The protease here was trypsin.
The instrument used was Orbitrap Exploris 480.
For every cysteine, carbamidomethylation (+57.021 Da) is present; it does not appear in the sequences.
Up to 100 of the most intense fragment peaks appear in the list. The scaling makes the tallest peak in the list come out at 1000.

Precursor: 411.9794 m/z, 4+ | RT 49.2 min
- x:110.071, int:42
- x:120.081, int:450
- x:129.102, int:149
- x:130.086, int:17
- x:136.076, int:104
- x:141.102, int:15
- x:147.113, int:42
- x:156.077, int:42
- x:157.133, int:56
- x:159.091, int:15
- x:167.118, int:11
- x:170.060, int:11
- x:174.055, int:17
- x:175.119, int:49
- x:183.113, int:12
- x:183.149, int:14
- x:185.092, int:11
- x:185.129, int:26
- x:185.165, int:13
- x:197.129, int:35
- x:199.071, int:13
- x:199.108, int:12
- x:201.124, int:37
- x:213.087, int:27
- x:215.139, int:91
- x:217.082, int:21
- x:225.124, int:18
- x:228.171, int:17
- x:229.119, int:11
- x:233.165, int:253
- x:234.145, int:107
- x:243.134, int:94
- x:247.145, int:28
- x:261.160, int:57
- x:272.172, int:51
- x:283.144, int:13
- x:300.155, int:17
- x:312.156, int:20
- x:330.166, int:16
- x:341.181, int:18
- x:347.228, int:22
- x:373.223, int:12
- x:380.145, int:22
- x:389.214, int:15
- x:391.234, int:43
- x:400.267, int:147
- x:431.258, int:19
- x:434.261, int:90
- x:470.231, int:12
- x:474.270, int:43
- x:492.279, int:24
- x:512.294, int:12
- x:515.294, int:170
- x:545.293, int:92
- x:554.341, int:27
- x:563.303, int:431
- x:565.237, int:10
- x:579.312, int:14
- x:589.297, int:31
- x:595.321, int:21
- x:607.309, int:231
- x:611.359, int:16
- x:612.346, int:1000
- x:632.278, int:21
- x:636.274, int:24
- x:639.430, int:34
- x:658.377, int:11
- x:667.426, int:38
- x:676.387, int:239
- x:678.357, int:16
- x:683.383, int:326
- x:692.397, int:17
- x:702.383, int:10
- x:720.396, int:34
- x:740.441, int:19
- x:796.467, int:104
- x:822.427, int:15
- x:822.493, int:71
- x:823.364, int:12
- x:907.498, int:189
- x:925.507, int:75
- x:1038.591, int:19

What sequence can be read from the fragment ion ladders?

The precursor appears at m/z 411.9794 with charge 4+; its neutral mass is 1643.888 Da.

Beginning at water plus a proton (19.018), read the y ions from the C-terminus:
y1 175.119: +156.101 = R
y2 272.172: +97.053 = P
y3 400.267: +128.095 = K
y4 515.294: +115.027 = D
y5 612.346: +97.052 = P
y6 683.383: +71.037 = A
y7 796.467: +113.084 = L/I
y8 925.507: +129.040 = E
y9 1038.591: +113.084 = L/I
Difference between MH+ and the last y ion: 606.30 = an unresolved gap

In the b series, reading runs from the N-terminus and begins at a proton (1.007):
b2 228.171: +227.164 = a gap consistent with K + V
b3 391.234: +163.063 = Y
b4 492.279: +101.045 = T
b5 607.309: +115.030 = D
b6 720.396: +113.087 = L/I

Reading, N- to C-terminus: [227.164 Da]YTDLELAPDKPR (unresolved stretches are given as masses). Any L could be I.

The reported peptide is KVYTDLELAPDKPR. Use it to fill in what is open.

227.164 = KV (calculated 227.163)
The whole peptide comes to 1643.888 Da, against 1643.888 measured.

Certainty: confident, 99%
Labelled peaks: 175.119 (y1), 272.172 (y2), 400.267 (y3), 515.294 (y4), 612.346 (y5), 683.383 (y6), 796.467 (y7), 925.507 (y8), 1038.591 (y9), 228.171 (b2), 391.234 (b3), 492.279 (b4), 607.309 (b5), 720.396 (b6), 595.321 (y5-NH3), 907.498 (y8-H2O), 373.223 (b3-H2O), 474.270 (b4-H2O), 589.297 (b5-H2O), 702.383 (b6-H2O), 678.357 (b12-H2O++), 579.312 (a5), 692.397 (a6), 157.133 (internal LA-CO), 185.092 (internal PD-CO), 185.129 (internal LA), 199.071 (internal TD-H2O), 201.124 (internal DL-CO), 213.087 (internal PD), 215.139 (internal LE-CO), 217.082 (internal TD), 225.124 (internal LE-H2O), 229.119 (internal DL), 243.134 (internal LE), 312.156 (internal TDL-H2O), 330.166 (internal TDL), 341.181 (internal PDK), 380.145 (internal YTD), 136.076 (imm. Y)